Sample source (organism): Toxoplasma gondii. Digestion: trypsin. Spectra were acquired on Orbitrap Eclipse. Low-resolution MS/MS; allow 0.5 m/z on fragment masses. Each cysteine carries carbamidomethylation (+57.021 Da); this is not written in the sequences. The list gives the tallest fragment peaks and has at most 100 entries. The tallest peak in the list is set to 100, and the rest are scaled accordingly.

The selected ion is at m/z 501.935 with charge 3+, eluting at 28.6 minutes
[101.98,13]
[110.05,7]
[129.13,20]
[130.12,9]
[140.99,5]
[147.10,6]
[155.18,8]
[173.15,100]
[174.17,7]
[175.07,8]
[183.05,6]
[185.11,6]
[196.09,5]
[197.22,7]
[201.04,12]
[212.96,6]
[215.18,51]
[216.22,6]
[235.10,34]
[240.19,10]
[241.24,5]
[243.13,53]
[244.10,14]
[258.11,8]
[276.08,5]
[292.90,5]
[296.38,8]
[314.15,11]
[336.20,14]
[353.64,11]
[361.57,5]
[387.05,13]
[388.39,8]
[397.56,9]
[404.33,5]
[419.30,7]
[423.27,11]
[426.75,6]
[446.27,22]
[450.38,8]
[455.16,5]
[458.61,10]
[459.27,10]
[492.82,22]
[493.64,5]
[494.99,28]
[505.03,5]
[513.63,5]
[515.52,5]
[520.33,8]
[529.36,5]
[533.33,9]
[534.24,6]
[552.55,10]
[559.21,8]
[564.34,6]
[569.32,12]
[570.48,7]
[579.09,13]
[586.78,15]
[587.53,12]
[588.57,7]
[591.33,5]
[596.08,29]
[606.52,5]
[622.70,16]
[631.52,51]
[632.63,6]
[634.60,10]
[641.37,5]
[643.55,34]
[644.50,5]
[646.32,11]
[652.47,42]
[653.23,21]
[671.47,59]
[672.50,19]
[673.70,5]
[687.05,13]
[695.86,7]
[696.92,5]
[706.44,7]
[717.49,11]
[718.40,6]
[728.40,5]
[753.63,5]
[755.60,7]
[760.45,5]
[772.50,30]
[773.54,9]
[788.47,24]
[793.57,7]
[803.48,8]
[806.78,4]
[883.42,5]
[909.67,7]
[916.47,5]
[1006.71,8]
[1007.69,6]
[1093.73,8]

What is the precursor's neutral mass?
1502.783 Da, which is the difference m/z − 1.00728 multiplied by 3.

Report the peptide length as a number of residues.
15 residues in total.

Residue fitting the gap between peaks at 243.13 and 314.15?
They sit 71.02 apart, and that matches alanine (A) (residue mass 71.04).

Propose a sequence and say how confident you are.
#1 LEAPSPHTPAAASVR | 0.99

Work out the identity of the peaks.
{"y7": 671.47, "b2": 243.13, "y13²⁺": 631.52, "a2": 215.18, "y8": 772.50, "y12²⁺": 596.08, "y10-H2O²⁺": 494.99, "y7 iso1": 672.50, "y7²⁺ or y10³⁺": 336.20, "y8²⁺": 387.05, "y14-H2O²⁺": 687.05, "b3": 314.15, "y8 iso1": 773.54, "y10": 1006.71, "y11": 1093.73, "y1": 175.07, "imm(H)": 110.05, "y9": 909.67, "y14²⁺": 695.86, "y10 iso1": 1007.69}

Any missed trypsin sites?
None present.